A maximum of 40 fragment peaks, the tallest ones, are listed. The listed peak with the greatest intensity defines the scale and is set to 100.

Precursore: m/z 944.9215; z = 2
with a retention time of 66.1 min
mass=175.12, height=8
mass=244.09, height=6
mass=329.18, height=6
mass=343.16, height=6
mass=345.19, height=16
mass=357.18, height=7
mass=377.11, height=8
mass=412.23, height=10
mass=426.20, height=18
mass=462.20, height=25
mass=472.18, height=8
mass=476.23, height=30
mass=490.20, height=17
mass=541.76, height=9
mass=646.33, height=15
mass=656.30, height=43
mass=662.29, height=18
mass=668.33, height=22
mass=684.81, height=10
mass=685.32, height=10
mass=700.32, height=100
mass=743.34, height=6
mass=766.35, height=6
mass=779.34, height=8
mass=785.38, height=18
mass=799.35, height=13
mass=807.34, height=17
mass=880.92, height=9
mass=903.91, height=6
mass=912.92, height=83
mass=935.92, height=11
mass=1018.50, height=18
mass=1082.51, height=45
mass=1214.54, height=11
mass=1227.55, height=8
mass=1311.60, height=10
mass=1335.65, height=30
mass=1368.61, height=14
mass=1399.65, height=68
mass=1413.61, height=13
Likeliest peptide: GM[Oxidation]DGLP[Oxidation]GFP[Oxidation]GLHGEP[Oxidation]GMR, 35% / GM[Oxidation]DGLP[Oxidation]GFP[Oxidation]GLHGEPGM[Oxidation]R, 5%
Positional isomers that this scan does not fully resolve.
Peak assignments under the best match: y13++ = 700.32 | prec-CH4SO++ = 912.92 | y13 = 1399.65 | y10 = 1082.51 | y4 = 476.23 | a5 = 462.20 | y15++ = 785.38 | b5-CH4SO = 426.20 | y6 = 662.29 | b5 = 490.20 | b8 = 807.34 | b14 = 1413.61 | y7 = 799.35 | prec-H2O++ = 935.92 | y10++ = 541.76 | b4 = 377.11 | b12 = 1227.55 | b5-H2O = 472.18 | y1 = 175.12 | a8 = 779.34 | b8-CH4SO = 743.34

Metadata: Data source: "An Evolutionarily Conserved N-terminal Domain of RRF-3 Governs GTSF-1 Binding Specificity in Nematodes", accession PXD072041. The study's record names Caenorhabditis briggsae and Pristionchus pacificus. The study tests whether the nematode GTSF-1 binds the RNA-dependent RNA polymerase RRF-3, rather than PIWI, across nematode species, and maps the binding domain. Immunoprecipitation with mass spectrometry of GTSF-1 from gravid adult lysates of C. briggsae and P. pacificus was compared with rabbit IgG control pull-downs or gtsf-1 deletion animals, with 4 biological replicates. Experimental condition: material: whole animals (gravid adults); genotype: wild type; treatment: IgG control (rabbit IgG); time: adult; extract: immunoprecipitation. The protein sample was treated with trypsin for digestion. Acquisition details: instrument Q Exactive Plus, fragmentation HCD.